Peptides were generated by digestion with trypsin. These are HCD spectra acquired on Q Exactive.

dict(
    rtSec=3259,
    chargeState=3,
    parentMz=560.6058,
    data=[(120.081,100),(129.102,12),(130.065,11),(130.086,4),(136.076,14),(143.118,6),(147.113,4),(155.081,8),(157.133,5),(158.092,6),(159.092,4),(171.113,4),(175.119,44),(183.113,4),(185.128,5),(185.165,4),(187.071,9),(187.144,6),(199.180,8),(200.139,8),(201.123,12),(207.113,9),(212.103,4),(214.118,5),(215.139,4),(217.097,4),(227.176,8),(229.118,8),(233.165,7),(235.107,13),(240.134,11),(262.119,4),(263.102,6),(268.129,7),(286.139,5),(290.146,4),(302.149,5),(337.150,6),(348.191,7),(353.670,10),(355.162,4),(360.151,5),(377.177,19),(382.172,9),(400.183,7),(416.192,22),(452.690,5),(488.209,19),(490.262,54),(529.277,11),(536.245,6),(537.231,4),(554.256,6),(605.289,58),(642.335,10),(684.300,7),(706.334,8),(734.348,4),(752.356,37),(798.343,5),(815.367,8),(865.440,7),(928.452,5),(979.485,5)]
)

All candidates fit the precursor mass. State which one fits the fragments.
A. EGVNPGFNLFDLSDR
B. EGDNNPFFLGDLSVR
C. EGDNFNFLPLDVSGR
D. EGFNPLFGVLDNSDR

Choice A (EGVNPGFNLFDLSDR). b and y ions matched: 14 for A, 2 for B, 2 for C and 4 for D.

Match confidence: confident
Fragment annotation:
  120.08 imm(F)
  605.29 y5
  490.26 y4
  175.12 y1
  752.36 y6
  416.19 internal-NPGF
  377.18 y3
  235.11 internal-FD-CO
  201.12 internal-LS
  529.28 internal-PGFNL
  382.17 b4-H2O
  187.07 b2
  155.08 internal-PG
  229.12 internal-DL
  815.37 b8
  268.13 b3-H2O
  400.18 b4
  684.30 b7-NH3
  865.44 y7
  536.25 b6-H2O
  263.10 internal-FD
  554.26 b6
  158.09 y1-NH3
  302.15 internal-PGF
  979.49 y8
  798.34 b8-NH3
  360.15 y3-NH3
  928.45 b9
  214.12 internal-VN
  286.14 b3
  262.12 internal-FN
  537.23 b6-NH3
  212.10 internal-NP
  183.11 internal-LS-H2O
  290.15 y2
  734.35 y6-H2O